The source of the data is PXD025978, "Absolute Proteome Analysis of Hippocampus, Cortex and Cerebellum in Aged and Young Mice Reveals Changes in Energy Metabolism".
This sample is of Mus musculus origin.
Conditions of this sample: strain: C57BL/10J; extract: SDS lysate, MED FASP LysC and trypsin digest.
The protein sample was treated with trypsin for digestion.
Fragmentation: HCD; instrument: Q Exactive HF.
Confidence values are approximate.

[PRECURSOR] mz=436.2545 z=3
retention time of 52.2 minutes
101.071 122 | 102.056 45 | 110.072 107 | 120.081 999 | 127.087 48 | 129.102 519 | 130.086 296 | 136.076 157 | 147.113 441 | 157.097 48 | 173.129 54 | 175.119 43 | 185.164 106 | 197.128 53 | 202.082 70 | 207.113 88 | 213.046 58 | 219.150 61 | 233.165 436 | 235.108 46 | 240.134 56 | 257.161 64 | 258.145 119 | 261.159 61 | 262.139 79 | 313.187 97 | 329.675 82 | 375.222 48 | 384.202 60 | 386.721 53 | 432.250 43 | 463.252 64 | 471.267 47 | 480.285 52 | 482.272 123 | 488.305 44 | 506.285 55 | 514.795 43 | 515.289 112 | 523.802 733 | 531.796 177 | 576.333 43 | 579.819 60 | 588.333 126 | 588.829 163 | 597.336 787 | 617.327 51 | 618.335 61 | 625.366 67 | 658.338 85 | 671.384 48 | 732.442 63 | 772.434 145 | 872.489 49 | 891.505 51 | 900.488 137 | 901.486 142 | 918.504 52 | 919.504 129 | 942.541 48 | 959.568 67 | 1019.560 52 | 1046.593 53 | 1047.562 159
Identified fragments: 101.07 (immonium Q), 120.08 (immonium F), 129.10 (y1-18), 130.09 (y1-17), 147.11 (y1), 202.08 (int. SN), 207.11 (int. FS-28), 233.17 (a2), 235.11 (int. FS), 257.16 (y2-18), 258.15 (y2-17), 261.16 (b2), 463.25 (y4), 471.27 (int. SNIR), 480.29 (y8^2), 514.80 (y9-18^2), 515.29 (y9-17^2), 523.80 (y9^2), 576.33 (y5), 588.33 (y10-18^2), 588.83 (y10-17^2), 597.34 (y10^2), 732.44 (y6), 942.54 (y8-17), 959.57 (y8), 1046.59 (y9)
Candidate: IFSNIRISTQK [99%]
Modified residues: none
Chemical formula: C58H99N17O17
Monoisotopic mass: 1305.7405 Da
Precursor error: +0.9 ppm
Share of listed intensity explained: 65%
Cleavages seen: 7 of 10
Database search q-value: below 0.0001
Taxon: Mus musculus
Neutral mass: 1305.742 Da